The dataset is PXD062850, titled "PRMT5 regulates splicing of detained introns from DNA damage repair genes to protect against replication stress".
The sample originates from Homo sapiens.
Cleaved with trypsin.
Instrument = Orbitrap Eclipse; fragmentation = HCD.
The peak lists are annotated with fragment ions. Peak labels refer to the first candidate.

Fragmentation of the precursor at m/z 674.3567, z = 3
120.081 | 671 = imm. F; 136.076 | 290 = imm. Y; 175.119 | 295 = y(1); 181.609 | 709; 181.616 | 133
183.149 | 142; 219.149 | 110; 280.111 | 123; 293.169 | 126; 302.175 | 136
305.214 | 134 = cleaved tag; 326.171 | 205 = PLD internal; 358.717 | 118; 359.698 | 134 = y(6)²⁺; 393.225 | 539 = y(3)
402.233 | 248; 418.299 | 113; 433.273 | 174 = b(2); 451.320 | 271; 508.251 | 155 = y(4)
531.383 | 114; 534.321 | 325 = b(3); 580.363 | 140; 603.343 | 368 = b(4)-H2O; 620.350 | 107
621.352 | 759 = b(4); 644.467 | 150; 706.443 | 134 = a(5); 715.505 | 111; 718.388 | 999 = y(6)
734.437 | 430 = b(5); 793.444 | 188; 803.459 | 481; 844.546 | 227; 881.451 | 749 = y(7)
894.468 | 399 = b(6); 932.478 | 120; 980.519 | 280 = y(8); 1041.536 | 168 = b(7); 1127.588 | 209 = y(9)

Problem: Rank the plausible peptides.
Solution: (tmtpro)-GATSLC(cam)FVYPLDFAR (prob. 99%)

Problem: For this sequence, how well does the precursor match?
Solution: +3.5 ppm, based on a calculated m/z of 674.3544.